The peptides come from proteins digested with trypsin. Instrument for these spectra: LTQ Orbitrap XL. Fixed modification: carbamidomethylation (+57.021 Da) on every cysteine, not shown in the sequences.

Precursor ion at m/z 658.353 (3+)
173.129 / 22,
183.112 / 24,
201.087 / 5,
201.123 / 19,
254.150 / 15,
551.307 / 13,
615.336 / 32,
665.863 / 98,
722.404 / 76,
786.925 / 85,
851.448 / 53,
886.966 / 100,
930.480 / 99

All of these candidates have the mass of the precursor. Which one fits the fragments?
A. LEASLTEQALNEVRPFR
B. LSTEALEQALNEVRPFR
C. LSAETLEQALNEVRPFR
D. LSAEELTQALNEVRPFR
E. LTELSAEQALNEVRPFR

D, namely LSAEELTQALNEVRPFR.

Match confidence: 99%
Ions assigned: y15^2 at 886.966, y16^2 at 930.480, y11^2 at 665.863, y13^2 at 786.925, y12^2 at 722.404, y14^2 at 851.448, y10^2 at 615.336, b2-H2O at 183.112, a2 at 173.129, b2 at 201.123, b3-H2O at 254.150, y9^2 at 551.307, int. AE at 201.087